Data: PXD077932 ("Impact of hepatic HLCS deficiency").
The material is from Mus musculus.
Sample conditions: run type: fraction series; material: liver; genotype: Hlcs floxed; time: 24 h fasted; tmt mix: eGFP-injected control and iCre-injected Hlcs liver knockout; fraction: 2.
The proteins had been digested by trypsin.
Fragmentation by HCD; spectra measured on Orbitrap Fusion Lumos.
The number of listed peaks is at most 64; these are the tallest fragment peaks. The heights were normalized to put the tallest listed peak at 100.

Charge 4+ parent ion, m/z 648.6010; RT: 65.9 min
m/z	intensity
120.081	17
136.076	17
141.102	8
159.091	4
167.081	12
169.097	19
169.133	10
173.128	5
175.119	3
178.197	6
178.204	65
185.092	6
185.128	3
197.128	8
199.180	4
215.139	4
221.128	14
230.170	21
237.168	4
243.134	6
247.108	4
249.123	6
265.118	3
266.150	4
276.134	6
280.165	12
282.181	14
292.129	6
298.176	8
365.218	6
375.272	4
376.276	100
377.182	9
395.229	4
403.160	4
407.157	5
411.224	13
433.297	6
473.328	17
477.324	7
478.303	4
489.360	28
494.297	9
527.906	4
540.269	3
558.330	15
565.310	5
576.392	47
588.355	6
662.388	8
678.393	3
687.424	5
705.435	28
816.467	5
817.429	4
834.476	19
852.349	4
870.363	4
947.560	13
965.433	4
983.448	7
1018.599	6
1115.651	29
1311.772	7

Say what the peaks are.
376.276 [y1]; 576.392 [y3]; 1115.651 [y8]; 705.435 [y4]; 489.360 [y2]; 230.170 [cleaved tag]; 834.476 [y5]; 169.097 [internal PA]; 136.076 [imm(Y)]; 120.081 [imm(F)]; 558.330 [y8^2+]; 282.181 [internal PAL]; 221.128 [a2]; 411.224 [internal PALE]; 947.560 [y6]; 280.165 [internal SLP-H2O]; 167.081 [internal PS-H2O]; 169.133 [internal PV-CO]; 377.182 [b3]; 494.297 [internal PSLPV]; 141.102 [internal PA-CO]; 298.176 [internal SLP]; 197.128 [internal PV]; 983.448 [b8]; 1311.772 [y10]; 243.134 [internal LE]; 292.129 [internal QY]; 249.123 [b2]; 185.092 [internal PS]; 1018.599 [y7]; 365.218 [internal PVPA]; 276.134 [internal FQ]; 816.467 [y5-H2O]; 407.157 [internal YQD]; 687.424 [y4-H2O]; 395.229 [internal PSLP]; 870.363 [b7]; 852.349 [b7-H2O]; 965.433 [b8-H2O]; 215.139 [internal LE-CO]; 478.303 [internal PVPAL]; 540.269 [internal PALEE]; 185.128 [internal AL]

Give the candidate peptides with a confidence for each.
{"TFQYQDSLPSLPVPALEESLK(tmt)": "99%"}

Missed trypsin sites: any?
None.

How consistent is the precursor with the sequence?
The theoretical m/z is 648.6006, which gives an error of +0.6 ppm.

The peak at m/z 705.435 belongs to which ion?
m/z 705.435 corresponds to y4, i.e. the last 4 residues (ESLK), charge 1+.

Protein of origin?
Peroxisomal carnitine O-octanoyltransferase (Crot, Q9DC50), residues 13 to 33.